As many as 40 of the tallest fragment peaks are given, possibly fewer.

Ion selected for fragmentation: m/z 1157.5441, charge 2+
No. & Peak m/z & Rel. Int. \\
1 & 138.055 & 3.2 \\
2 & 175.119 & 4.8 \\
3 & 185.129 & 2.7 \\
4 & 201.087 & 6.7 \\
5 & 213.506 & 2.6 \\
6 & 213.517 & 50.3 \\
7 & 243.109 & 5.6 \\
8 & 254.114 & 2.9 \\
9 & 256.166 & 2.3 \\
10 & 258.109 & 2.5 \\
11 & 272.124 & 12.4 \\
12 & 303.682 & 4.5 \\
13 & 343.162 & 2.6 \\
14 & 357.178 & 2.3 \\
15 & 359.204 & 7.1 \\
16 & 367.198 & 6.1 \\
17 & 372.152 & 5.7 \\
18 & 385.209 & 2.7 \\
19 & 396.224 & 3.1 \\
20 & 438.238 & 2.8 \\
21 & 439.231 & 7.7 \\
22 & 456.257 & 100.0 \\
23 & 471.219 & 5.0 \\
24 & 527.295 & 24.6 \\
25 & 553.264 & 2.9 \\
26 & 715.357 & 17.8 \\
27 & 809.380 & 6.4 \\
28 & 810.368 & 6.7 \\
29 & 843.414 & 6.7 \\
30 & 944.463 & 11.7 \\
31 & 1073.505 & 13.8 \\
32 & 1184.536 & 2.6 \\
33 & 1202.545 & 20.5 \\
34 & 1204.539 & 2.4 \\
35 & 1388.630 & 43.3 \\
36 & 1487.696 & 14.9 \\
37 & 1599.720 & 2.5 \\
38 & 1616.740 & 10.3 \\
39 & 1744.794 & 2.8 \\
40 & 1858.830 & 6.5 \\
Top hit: EAALANQEVWEETQGMAPPSR
How sure: near certain
Formula: C98H152N28O35S | Calculated monoisotopic mass: 2313.0696 Da | Mass error: +1.8 ppm | Share of listed intensity explained: 84% | Bonds covered: 16 of 20 | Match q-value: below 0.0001 | Protein match: HAUS augmin-like complex subunit 8 (HAUS8, Q9BT25) | Location: 325-345 | Precursor neutral mass: 2313.074 Da | Order not fixed by the main ion series: E1-A2, A5-N6, G15-M16, P19-S20
Assignments: 175.12 -> y1, 359.20 -> y3, 456.26 -> y4, 527.30 -> y5, 715.36 -> y7, 843.41 -> y8, 944.46 -> y9, 1073.51 -> y10, 1202.55 -> y11, 1388.63 -> y12, 1487.70 -> y13, 1616.74 -> y14, 1744.79 -> y15, 201.09 -> b2, 272.12 -> b3, 385.21 -> b4, 1599.72 -> b14, 1858.83 -> b17, 439.23 -> y4-NH3, 1184.54 -> y11-H2O, 254.11 -> b3-H2O, 367.20 -> b4-H2O, 438.24 -> b5-H2O, 553.26 -> b6-NH3, 809.38 -> b8-H2O, 810.37 -> b8-NH3, 185.13 -> AL internal, 243.11 -> NQ internal, 256.17 -> AAL internal, 258.11 -> QE internal, 357.18 -> QEV internal, 372.15 -> NQE internal, 471.22 -> NQEV internal

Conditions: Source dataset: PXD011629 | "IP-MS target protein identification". Protease for the digest: trypsin. The spectra were recorded with HCD fragmentation.